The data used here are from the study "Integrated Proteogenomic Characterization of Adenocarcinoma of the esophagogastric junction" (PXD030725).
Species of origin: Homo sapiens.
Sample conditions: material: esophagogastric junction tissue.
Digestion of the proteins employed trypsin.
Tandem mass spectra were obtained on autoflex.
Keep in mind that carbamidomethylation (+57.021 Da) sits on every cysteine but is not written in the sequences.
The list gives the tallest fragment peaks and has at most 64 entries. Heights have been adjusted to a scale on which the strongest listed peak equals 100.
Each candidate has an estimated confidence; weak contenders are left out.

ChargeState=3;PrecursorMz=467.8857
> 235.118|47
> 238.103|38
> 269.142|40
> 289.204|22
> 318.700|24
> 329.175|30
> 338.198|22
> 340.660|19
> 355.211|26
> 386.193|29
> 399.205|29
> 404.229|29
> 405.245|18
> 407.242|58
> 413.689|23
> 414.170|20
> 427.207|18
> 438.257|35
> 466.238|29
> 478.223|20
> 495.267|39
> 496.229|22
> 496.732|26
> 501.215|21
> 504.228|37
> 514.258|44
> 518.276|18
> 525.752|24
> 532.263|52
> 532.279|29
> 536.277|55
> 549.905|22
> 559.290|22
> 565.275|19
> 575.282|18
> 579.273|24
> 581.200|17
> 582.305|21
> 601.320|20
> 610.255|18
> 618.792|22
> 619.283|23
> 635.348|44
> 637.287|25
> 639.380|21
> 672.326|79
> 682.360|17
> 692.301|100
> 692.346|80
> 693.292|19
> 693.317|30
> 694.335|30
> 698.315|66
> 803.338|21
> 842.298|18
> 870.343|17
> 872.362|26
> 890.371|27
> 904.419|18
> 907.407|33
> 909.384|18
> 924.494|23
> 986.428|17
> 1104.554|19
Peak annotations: 532.279 (y4), 692.301 (y5 +C), 907.407 (y7 +SQ), 579.273 (y9^2+ +HI), 495.267 (b4), 582.305 (b5 +S), 514.258 (y4-18), 803.338 (y6-17), 890.371 (y7-17), 618.792 (y10-18^2+), 619.283 (y10-17^2+), 692.346 (b6-18)
Peptide: FPHISQCEDLR, probability 98%
Modified residues: only the fixed ones
Formula: C60H92N18O19S
Precursor error: -11.0 ppm
Matched intensity: 24%
Cleavages seen: 5 of 10
Source protein: G protein-coupled receptor kinase 5 (GRK5, P34947)
Protein positions: 36-46
Organism: Homo sapiens
Observed mass: 1400.635 Da
Residues the ladder does not order: F1-P2, H3-I4, E8-R11